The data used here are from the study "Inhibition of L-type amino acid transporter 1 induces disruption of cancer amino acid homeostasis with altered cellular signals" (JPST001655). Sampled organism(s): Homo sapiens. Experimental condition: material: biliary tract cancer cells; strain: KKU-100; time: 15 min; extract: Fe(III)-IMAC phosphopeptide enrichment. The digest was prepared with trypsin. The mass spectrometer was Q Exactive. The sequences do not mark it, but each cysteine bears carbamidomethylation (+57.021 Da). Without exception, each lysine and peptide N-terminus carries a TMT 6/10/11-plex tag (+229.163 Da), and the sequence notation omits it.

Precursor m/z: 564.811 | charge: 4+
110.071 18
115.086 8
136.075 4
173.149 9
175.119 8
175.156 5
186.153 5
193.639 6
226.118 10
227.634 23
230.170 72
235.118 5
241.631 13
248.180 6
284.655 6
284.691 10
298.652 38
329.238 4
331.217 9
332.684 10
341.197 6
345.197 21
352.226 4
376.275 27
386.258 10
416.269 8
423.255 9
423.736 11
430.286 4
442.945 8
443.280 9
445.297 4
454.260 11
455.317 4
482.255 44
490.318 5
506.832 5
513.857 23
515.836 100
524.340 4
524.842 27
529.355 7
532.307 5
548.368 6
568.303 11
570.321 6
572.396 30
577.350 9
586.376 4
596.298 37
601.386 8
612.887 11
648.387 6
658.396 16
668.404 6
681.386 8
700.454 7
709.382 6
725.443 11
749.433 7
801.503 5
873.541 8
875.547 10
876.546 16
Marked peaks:
376.275: y1 +K
572.396: y3 +PV
513.857: y5++ +PK
345.197: b1 +D
482.255: b2 +H
241.631: b2++
596.298: b3 +N
298.652: b3++
709.382: b4 +I
548.368: y6-H3PO4++
612.887: y7-H3PO4++
725.443: y9-H3PO4++
454.260: a2
568.303: a3
681.386: a4
110.071: H immonium
230.170: tag ion
Leading candidate: DHNIPQES(ph)PKPVK (fairly high, 90%)
Modified residues: phosphorylation on S8 | Chemical formula: C89[13C]12H166N22[15N]3O30P | Monoisotopic mass: 2255.2284 Da | Bonds covered: 7 of 12 | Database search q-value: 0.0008 | Stretches of unproven order: P5-S8, P9-K10, P11-V12